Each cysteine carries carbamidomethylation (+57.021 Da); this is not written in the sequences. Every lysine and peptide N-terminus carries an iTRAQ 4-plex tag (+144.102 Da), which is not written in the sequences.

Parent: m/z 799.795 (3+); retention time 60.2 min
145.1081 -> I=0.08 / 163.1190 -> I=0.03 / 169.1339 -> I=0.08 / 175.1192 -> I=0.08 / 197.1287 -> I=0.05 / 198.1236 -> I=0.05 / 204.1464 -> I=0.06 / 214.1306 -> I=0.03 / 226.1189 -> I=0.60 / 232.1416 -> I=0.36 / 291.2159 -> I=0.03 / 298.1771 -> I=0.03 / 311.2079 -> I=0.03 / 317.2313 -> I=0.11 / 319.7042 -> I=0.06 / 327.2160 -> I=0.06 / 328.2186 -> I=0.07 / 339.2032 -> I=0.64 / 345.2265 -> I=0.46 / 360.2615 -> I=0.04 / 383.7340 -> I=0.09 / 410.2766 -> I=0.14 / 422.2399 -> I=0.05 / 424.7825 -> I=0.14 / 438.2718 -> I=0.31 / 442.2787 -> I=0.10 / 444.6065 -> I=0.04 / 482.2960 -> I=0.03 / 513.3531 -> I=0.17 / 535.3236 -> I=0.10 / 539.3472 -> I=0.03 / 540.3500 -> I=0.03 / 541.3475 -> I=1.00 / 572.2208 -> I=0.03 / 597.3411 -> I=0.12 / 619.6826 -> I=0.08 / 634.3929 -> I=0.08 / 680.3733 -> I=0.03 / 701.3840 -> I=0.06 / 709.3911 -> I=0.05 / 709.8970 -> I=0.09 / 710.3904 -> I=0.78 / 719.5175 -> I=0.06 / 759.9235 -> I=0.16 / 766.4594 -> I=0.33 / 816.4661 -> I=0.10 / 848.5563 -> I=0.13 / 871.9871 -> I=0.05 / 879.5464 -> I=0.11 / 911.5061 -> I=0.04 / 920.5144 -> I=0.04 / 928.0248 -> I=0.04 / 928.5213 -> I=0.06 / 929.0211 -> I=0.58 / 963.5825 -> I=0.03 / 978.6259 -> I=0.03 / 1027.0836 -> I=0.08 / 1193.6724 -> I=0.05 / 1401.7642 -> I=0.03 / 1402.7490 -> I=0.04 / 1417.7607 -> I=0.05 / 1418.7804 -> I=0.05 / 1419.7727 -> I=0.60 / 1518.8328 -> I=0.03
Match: SLPVPQLVPETEDEKKR - 99%
Monoisotopic mass: 2396.3640 Da | Matched intensity: 89% | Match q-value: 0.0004 | Protein match: Cytosolic acyl coenzyme A thioester hydrolase (ACOT7, O00154) | Position in protein: 341-357 | Organism: Homo sapiens | Measured neutral mass: 2396.363 Da | Stretches of unproven order: P5-Q6, P9-E10, T11-E12
Assignments:
ion	m/z
whole tag	145.1081
PV-CO internal	169.1339
y1	175.1192
PV internal	197.1287
PQ-CO internal	198.1236
a1	204.1464
PQ internal	226.1189
b1	232.1416
a2	317.2313
b2-H2O	327.2160
PQL internal	339.2032
b2	345.2265
y3²⁺	360.2615
PVPQ internal	422.2399
y4²⁺	424.7825
VPQL internal	438.2718
b3	442.2787
y5²⁺	482.2960
a4	513.3531
PVPQL internal	535.3236
b4	541.3475
PETED internal	572.2208
y7²⁺	597.3411
PVPQLV internal	634.3929
y9-H2O²⁺	701.3840
y9²⁺	710.3904
y3	719.5175
y10²⁺	759.9235
b6	766.4594
y11²⁺	816.4661
y4	848.5563
y12-NH3²⁺	871.9871
b7	879.5464
y13-NH3²⁺	920.5144
y13²⁺	929.0211
y5	963.5825
y15²⁺	1027.0836
y7	1193.6724
y9-H2O	1401.7642
y9-NH3	1402.7490
b12-NH3	1417.7607
b12-NH3 iso1	1418.7804
y9	1419.7727
y10	1518.8328

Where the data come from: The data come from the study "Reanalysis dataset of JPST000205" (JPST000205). This sample is of Homo sapiens origin. Recorded for this sample: strain: HCT116; material: cells; health: colorectal cancer; itraq mix: metastatic clone (116, 117) vs non-metastatic parent clone (114, 115). Digestion enzyme: trypsin. Recorded on LTQ Orbitrap Velos.